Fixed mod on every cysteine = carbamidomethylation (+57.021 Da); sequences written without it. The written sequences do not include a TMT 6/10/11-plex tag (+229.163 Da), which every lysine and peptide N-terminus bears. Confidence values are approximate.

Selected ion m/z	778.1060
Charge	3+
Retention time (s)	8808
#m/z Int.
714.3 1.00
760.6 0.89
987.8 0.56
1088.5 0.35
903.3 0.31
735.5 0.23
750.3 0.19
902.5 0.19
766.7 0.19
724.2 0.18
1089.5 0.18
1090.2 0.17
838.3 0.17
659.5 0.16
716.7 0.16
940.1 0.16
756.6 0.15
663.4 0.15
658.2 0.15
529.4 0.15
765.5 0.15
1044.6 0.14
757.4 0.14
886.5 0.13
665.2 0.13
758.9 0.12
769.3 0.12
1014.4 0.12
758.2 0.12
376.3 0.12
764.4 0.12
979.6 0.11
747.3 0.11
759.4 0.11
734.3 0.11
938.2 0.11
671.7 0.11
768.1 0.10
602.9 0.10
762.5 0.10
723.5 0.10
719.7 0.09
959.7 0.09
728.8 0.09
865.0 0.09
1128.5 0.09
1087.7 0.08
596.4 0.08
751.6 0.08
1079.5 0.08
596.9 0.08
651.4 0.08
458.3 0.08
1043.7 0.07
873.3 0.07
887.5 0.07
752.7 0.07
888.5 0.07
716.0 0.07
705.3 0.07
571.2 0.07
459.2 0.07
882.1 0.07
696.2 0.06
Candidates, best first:
#1 EVLSYLNRLEVEELGLAR (99%)
Chemical formula: C101[13C]4H175N26[15N]O32 | Theoretical neutral mass: 2331.3001 Da | Mass error: -1.7 ppm | Bonds covered: 8 of 17 | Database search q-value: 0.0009 | Protein match: Testis-specific Y-encoded-like protein 5 (Tspyl5, Q69ZB3) | Species: Mus musculus | Neutral mass: 2331.296 Da
Annotated peaks:
m/z 987.8: y17²⁺ or b15²⁺
m/z 902.5: b13²⁺
m/z 724.2: b10²⁺
m/z 838.3: y14²⁺ or b12²⁺
m/z 659.5: b9²⁺
m/z 756.6: y13²⁺
m/z 658.2: y6 or b4
m/z 529.4: y5
m/z 886.5: y8
m/z 769.3: y7-H2O
m/z 938.2: y16²⁺
m/z 602.9: b8²⁺
m/z 1128.5: y10
m/z 1079.5: b17²⁺
m/z 458.3: b2
m/z 887.5: y8+i
m/z 571.2: b3

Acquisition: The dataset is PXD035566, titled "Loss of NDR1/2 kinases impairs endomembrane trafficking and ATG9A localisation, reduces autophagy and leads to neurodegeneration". The sample derives from Mus musculus. The sample: strain: C57BL/6J background; material: hippocampus; time: postnatal day 20; extract: total proteome (phospho-enrichment flow-through), high-pH reversed-phase fraction; tmt mix: 5 control and 5 Ndr1/2 double knockout hippocampi; fraction: high-pH fraction 4. Peptides were produced with trypsin as the protease. Fragmentation by CID; spectra measured on Orbitrap Eclipse. Expect fragment mass errors of up to 0.5 m/z.